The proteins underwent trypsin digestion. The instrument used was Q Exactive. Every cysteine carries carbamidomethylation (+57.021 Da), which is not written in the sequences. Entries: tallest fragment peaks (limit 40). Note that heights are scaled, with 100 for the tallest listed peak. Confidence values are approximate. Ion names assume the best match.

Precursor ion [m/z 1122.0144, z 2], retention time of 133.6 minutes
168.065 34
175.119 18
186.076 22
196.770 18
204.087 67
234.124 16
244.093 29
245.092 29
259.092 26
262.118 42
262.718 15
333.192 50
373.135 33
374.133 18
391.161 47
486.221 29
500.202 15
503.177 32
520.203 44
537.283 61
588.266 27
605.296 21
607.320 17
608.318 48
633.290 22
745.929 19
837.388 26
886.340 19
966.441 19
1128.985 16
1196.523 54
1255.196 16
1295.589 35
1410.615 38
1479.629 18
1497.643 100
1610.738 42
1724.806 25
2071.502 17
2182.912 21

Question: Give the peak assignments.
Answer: y2 = 333.192, y4 = 537.283, y5 = 608.318, y7 = 837.388, y10 = 1196.523, y11 = 1295.589, y12 = 1410.615, y13 = 1497.643, y14 = 1610.738, b2 = 262.118, b3 = 391.161, b4 = 520.203, b5 = 633.290, y13-H2O = 1479.629, b2-NH3 = 245.092, b3-NH3 = 374.133, b4-NH3 = 503.177, a2 = 234.124, a5 = 605.296, int NE = 244.093, int EE = 259.092, int NEE = 373.135, int NEEL = 486.221

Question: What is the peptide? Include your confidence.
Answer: FNEELLSDVTEENDAGFWK
Probability correct: 99%